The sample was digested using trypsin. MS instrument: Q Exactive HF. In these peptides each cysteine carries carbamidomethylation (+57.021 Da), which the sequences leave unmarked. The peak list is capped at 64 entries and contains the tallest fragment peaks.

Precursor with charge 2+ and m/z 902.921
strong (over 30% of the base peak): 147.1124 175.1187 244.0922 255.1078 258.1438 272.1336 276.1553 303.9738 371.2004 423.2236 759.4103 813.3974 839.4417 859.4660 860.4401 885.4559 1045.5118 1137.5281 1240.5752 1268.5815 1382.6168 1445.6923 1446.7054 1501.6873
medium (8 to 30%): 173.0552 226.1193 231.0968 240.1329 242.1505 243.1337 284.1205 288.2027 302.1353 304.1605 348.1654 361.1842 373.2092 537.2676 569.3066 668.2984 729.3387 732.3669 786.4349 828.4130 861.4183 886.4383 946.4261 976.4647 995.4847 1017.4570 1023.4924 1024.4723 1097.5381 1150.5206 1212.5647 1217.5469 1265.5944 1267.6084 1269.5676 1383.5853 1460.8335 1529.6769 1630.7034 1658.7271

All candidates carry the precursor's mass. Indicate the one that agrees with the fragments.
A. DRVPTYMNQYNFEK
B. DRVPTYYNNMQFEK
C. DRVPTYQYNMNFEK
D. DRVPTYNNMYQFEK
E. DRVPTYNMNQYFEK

Candidate C, DRVPTYQYNMNFEK.

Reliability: 0.99
Fragment ions: 147.1124 [y(1)]; 276.1553 [y(2)]; 423.2236 [y(3)]; 537.2676 [y(4)]; 668.2984 [y(5)]; 272.1336 [b(2)]; 371.2004 [b(3)]; 569.3066 [b(5)]; 732.3669 [b(6)]; 860.4401 [b(7)]; 1023.4924 [b(8)]; 1137.5281 [b(9)]; 1268.5815 [b(10)]; 1382.6168 [b(11)]; 1529.6769 [b(12)]; 1658.7271 [b(13)]; 258.1438 [y(2)-18]; 255.1078 [b(2)-17]; 1240.5752 [a(10)]; 1501.6873 [a(12)]